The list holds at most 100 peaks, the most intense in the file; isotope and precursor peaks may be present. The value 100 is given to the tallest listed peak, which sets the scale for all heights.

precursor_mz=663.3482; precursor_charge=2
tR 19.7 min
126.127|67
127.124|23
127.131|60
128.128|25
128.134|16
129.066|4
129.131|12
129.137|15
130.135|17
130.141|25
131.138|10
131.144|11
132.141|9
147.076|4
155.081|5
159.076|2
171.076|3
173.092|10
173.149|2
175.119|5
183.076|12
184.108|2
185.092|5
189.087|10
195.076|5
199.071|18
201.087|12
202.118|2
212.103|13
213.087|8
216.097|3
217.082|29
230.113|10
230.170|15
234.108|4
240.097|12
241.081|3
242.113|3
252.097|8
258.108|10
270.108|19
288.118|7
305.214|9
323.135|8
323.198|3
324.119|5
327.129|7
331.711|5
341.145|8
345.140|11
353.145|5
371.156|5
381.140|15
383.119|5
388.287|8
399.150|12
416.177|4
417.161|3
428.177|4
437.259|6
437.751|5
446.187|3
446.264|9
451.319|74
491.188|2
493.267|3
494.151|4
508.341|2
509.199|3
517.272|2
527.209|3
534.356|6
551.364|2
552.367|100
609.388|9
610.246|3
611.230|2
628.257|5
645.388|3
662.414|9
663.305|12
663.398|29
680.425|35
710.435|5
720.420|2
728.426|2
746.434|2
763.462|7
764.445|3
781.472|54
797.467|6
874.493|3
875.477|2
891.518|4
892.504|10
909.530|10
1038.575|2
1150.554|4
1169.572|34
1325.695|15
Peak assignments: 451.319: y_1 +K(+304.21); 552.367: y_2 +T; 680.425: y_3 +Q; 781.472: y_4 +T; 909.530: y_5 +Q; 1038.575: y_6 +E; 201.087: b_2 +EA; 288.118: b_3 +S; 417.161: b_4 +E; 534.356: y_2-H2O; 662.414: y_3-H2O; 763.462: y_4-H2O; 764.445: y_4-NH3; 891.518: y_5-H2O; 892.504: y_5-NH3; 446.264: y_5-H2O++; 183.076: b_2-H2O; 270.108: b_3-H2O; 399.150: b_4-H2O; 527.209: b_5-H2O; 628.257: b_6-H2O; 173.092: a_2; 159.076: int(AS); 189.087: int(SE-CO); 199.071: int(SE-H2O); 202.118: int(QT-CO); 212.103: int(QT-H2O); 217.082: int(SE); 230.113: int(QT); 240.097: int(EQ-H2O); 258.108: int(EQ); 327.129: int(SEQ-H2O); 345.140: int(SEQ); 416.177: int(ASEQ); 446.187: int(SEQT); 305.214: whole tag; 126.127: reporter ion; 127.124: reporter ion; 127.131: reporter ion; 128.128: reporter ion; 128.134: reporter ion; 129.131: reporter ion; 129.137: reporter ion; 130.135: reporter ion; 130.141: reporter ion; 131.138: reporter ion; 131.144: reporter ion; 132.141: reporter ion
Assignment: EASEQTQTK(+304.21) - 99%
Calculated monoisotopic mass: 1324.6795 Da; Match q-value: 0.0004; Protein: FK506-binding protein 15 (Fkbp15, Q6P9Q6); Residues: 697-705; Species: Mus musculus; Stretches of unproven order: E1-A2

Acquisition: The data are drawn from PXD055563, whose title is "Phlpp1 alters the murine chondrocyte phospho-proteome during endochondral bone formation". This one is from Mus musculus. Experimental condition: material: chondrocytes; extract: total protein (unenriched); fraction: 05. Protein cleavage by trypsin. Data acquired on Orbitrap Fusion Lumos.